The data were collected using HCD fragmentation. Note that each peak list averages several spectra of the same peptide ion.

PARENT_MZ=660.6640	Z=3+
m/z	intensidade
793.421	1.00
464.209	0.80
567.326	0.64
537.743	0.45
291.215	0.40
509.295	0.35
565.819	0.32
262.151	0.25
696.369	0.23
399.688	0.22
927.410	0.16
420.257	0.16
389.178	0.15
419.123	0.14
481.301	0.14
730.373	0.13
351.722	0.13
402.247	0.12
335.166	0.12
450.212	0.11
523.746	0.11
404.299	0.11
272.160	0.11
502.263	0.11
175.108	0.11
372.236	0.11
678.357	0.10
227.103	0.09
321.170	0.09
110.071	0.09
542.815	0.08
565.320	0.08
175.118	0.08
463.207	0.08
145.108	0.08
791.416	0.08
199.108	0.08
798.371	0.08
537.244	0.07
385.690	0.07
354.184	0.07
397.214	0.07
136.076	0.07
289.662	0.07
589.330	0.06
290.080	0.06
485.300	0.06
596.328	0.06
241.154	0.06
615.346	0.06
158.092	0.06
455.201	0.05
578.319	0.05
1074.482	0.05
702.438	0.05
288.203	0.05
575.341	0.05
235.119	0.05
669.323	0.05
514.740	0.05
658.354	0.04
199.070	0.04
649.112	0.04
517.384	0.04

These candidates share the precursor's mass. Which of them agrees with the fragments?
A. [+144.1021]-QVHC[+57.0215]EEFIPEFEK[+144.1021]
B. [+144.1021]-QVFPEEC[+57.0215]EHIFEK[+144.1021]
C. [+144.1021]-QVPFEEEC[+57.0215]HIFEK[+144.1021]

A

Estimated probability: 99%
Matched peaks:
110.071: immonium H
145.108: whole tag
199.108: int(PE-CO)
227.103: int(PE)
290.080: int(C[+57.0215]E)
291.215: y1
335.166: b4^2+
372.236: b2
397.214: y5^2+
399.688: b5^2+
402.247: y2-H2O
419.123: int(C[+57.0215]EE)
420.257: y2
455.201: b6-H2O^2+
464.209: b6^2+
481.301: a3
509.295: b3
537.743: b7^2+
567.326: y3
669.323: b4
678.357: y4-H2O
696.369: y4
793.421: y5
798.371: b5
927.410: b6
1074.482: b7